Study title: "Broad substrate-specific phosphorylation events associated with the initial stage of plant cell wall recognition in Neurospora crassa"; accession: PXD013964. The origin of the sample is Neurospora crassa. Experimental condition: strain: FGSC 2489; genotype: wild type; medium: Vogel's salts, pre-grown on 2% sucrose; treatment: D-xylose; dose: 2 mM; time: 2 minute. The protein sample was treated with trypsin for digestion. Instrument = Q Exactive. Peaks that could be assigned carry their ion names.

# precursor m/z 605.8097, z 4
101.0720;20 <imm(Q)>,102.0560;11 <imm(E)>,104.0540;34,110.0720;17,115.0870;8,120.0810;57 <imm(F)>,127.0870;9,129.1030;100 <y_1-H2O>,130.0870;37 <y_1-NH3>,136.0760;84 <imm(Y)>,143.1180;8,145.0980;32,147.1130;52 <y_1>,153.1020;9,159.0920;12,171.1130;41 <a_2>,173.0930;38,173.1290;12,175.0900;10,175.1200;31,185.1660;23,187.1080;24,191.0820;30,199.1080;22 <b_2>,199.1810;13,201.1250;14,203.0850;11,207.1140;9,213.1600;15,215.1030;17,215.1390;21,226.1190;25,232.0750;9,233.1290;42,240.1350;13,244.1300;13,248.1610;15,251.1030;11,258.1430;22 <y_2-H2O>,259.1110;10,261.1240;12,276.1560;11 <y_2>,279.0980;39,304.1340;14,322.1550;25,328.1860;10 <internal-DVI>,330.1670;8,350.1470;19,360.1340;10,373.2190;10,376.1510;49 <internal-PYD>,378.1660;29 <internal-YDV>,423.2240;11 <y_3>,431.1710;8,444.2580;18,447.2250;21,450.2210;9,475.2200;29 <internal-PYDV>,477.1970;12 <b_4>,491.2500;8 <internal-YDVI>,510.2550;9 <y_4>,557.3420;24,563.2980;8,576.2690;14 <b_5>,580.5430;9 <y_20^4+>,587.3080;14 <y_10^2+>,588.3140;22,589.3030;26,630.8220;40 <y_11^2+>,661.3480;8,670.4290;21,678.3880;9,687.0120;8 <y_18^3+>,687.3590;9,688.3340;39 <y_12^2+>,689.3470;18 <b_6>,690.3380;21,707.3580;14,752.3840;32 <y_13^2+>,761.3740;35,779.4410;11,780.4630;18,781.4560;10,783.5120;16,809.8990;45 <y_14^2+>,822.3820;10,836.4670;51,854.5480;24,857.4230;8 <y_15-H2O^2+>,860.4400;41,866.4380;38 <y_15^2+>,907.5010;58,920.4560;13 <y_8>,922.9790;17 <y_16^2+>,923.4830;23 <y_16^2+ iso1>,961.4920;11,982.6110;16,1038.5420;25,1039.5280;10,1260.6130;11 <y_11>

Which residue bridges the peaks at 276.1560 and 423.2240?
Measured gap 147.0680 versus residue mass 147.0684: a match to phenylalanine (F).

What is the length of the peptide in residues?
A total of 21 residues.

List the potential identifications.
TPYDVIIDKDSPRPGQQSFEK
P(correct): 99%
Not ruled out: nothing close